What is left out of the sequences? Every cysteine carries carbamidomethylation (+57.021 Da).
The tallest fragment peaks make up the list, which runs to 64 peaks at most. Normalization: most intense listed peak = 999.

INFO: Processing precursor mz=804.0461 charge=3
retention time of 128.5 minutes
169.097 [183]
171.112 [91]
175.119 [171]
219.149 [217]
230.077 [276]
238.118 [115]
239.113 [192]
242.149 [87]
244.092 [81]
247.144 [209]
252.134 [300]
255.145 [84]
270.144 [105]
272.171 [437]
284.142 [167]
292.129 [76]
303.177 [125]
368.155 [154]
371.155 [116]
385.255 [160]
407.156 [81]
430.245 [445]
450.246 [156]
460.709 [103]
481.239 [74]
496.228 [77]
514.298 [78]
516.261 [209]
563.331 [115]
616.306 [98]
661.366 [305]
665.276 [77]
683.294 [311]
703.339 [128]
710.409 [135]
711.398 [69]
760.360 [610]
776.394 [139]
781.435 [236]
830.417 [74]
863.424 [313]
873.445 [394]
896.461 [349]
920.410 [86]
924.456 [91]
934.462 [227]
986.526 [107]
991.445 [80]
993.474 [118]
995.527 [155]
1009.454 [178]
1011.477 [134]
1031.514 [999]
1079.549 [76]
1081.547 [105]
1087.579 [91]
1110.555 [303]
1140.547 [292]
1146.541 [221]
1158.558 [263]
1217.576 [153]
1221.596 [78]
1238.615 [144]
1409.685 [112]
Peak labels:
175.119 → y1
303.177 → y3
450.246 → y4
563.331 → y5
781.435 → y7
896.461 → y8
995.527 → y9
1110.555 → y10
1238.615 → y11
239.113 → b2
368.155 → b3
481.239 → b4
683.294 → b6
1009.454 → b10
1221.596 → y11-NH3
920.410 → b9-H2O
460.709 → b9-H2O^2
991.445 → b10-H2O
496.228 → b10-H2O^2
371.155 → internal DPGT
407.156 → internal YQD
ID: THELSDPGTAYQDVDAFLFGAR
How sure: confident, 99%
Mods: none
Molecular formula: C107H156N28O36
Monoisotopic mass: 2409.1237 Da
Share of listed intensity explained: 28%
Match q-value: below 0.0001
From protein: Porin domain-containing protein (SPO2290, Q5LR41)
Location: 344-365
Measured neutral mass: 2409.116 Da

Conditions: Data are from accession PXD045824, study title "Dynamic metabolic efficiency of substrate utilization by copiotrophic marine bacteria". Species in the dataset: Alteromonas macleodii and Ruegeria pomeroyi DSS-3. The sample: strain: DSS-3; material: cells; medium: acetate. The proteins had been digested by trypsin. Acquired on Orbitrap Fusion.